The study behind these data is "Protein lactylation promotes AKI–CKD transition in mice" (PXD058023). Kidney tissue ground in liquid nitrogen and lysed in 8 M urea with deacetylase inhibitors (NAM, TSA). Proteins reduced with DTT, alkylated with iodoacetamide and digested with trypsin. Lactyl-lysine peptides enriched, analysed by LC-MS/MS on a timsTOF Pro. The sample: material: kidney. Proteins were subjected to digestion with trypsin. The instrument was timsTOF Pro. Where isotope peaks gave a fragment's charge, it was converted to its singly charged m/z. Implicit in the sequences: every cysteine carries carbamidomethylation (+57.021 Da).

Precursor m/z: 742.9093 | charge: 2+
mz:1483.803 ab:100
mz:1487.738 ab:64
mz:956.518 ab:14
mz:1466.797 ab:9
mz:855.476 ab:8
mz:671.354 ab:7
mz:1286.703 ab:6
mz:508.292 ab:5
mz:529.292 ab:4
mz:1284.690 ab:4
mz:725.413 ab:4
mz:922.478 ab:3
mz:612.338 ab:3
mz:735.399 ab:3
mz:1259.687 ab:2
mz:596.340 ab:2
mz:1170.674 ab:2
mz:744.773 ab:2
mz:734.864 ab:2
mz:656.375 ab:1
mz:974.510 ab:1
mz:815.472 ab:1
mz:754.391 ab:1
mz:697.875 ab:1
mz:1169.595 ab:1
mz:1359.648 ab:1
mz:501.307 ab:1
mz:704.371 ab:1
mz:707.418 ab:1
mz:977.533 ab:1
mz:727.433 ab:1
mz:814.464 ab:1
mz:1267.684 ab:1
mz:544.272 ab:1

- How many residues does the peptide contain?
  12 residues in total.

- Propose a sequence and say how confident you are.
  1) TVNK[+86.0368]TIAYGYIR 90%

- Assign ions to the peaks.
  501.307 → a4
508.292 → y4
529.292 → b4
612.338 → b5-H2O
671.354 → y5
725.413 → b6-H2O
814.464 → b7
855.476 → y7
956.518 → y8
977.533 → b8
1170.674 → y9
1267.684 → y10-NH3
1284.690 → y10

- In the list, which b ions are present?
  b4, b7 and b8.